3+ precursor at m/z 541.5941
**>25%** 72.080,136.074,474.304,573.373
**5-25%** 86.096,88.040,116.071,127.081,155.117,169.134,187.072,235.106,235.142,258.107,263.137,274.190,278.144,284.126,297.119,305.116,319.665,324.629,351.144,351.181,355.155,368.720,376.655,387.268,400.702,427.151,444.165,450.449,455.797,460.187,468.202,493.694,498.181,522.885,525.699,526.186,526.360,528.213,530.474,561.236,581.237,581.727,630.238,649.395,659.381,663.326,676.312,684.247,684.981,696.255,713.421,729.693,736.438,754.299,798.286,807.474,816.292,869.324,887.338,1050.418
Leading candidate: QEADADADAYVSLVR
Probability: 0.99
PTMs: none
Chemical formula: C68H107N19O27
Calculated monoisotopic mass: 1621.7584 Da
Precursor mass error: +1.3 ppm
Intensity explained: 63%
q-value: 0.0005
From protein: proline dehydrogenase (yusM, I3R3V4)
Location: 45-59
Species: Haloferax mediterranei
Measured neutral mass: 1621.760 Da
Interpreted peaks: 274.190 is y2 +VR | 387.268 is y3 +L | 474.304 is y4 +S | 573.373 is y5 +V | 736.438 is y6 +Y | 368.720 is y6++ | 807.474 is y7 +A | 258.107 is b2 +QE | 444.165 is b4 +AD | 630.238 is b6 +AD | 816.292 is b8 +AD | 887.338 is b9 +A | 1050.418 is b10 +Y | 427.151 is b4-NH3 | 498.181 is b5-NH3 | 684.247 is b7-NH3 | 798.286 is b8-H2O | 869.324 is b9-H2O | 187.072 is internal AD | 263.137 is internal YV | 72.080 is imm V | 86.096 is imm L/I | 88.040 is imm D | 136.074 is imm Y

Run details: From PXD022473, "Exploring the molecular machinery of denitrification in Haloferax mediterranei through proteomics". Sample organism: Haloferax mediterranei ATCC 33500. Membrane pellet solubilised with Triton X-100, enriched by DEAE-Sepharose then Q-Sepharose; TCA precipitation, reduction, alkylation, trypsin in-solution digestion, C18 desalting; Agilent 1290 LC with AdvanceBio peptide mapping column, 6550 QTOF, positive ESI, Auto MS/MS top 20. Sample details: strain: R-4 (ATCC 33500); material: membrane fraction (detergent micelles); genotype: wild type; treatment: anaerobic with 50 mM nitrate (denitrifying); time: 6 days anaerobic incubation; medium: 20% salt water with 0.5% yeast extract; extract: Triton X-100 solubilised membrane proteins; method: reversed-phase peptide LC, positive ESI QTOF, Auto MS/MS. Digestion of the proteins employed trypsin. Spectra were acquired by CID fragmentation.